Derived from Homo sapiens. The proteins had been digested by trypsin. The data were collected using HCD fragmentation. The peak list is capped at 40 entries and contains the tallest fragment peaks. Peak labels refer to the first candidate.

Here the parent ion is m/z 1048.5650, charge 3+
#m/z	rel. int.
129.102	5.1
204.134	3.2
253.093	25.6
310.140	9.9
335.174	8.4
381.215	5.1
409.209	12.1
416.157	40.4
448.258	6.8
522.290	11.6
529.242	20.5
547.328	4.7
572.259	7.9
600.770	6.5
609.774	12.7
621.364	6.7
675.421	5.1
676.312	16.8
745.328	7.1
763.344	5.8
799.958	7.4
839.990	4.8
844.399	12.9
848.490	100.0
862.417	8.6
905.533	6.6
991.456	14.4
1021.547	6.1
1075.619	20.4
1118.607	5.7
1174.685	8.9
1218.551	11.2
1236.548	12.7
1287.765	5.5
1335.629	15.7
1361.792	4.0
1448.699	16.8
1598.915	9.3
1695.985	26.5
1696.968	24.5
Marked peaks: y16^2 = 848.490, b3 = 416.157, y16 = 1695.985, b2 = 253.093, b4 = 529.242, y10 = 1075.619, b13 = 1448.699, b5 = 676.312, b12 = 1335.629, b8 = 991.456, b7-18 = 844.399, b11-18^2 = 609.774, b11 = 1236.548, internal PPDV = 409.209, internal PPDVL = 522.290, b11-18 = 1218.551, internal PPD = 310.140, y15 = 1598.915, y11 = 1174.685, b7 = 862.417, y3 = 335.174, y15^2 = 799.958, b6-18 = 745.328, y4 = 448.258, internal PPDVLV = 621.364, b6 = 763.344, y12 = 1287.765, y1-18 = 129.102, y6 = 675.421, y16-17^2 = 839.990, y5 = 547.328, y2 = 204.134
Candidate: DHYIFSVESTGVLPPDVLVSEAIKVLMGK (0.99)
Explained intensity: 88%; Backbone bonds with an ion: 19 of 28; Taxon: Homo sapiens; Observed mass: 3142.673 Da; Residues whose order the peaks leave open: D1-H2, S9-G11, P15-V17, S20-I23, G28-K29